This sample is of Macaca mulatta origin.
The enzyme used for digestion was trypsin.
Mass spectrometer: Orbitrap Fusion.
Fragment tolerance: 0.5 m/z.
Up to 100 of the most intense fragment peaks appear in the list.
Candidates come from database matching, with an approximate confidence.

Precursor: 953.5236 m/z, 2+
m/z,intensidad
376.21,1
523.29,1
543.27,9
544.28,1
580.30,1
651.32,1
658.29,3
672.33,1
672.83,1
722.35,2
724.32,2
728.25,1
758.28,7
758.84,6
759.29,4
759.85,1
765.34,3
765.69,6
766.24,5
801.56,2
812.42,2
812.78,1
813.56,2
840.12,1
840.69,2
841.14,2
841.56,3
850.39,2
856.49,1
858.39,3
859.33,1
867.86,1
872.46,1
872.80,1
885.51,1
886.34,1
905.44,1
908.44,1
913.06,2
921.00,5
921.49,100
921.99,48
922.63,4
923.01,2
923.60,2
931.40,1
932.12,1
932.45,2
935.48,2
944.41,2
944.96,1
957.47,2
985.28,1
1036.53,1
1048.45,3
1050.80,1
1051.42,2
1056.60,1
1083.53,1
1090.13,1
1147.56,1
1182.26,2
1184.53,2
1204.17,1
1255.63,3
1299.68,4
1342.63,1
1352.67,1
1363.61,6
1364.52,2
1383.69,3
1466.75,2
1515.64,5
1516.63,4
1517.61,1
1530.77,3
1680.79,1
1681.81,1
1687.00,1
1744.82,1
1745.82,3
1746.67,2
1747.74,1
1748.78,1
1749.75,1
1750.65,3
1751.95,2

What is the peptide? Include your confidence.
* [TMTpro]-AM[Oxidation]GAAQVVVTDLSAPR (firm)

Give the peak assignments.
543.27 -> y_5 | 544.28 -> y_5 isotope | 658.29 -> y_6 | 722.35 -> b_5 | 759.29 -> y_7 | 850.39 -> b_6 | 858.39 -> y_8 | 859.33 -> y_8 isotope | 921.49 -> a_7 | 944.41 -> precursor-H2O++ | 1048.45 -> b_8 | 1255.63 -> y_12 | 1363.61 -> b_11 | 1364.52 -> b_11 isotope | 1383.69 -> y_14 | 1530.77 -> y_15

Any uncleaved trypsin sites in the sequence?
Zero.

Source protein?
Sorbitol dehydrogenase (SORD, F6XVN0), residues 194 to 209.

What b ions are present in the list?
b5, b6, b8 and b11.

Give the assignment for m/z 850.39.
The ion at m/z 850.39 is b_6, corresponding to the first 6 residues (AMGAAQ), charge 1+.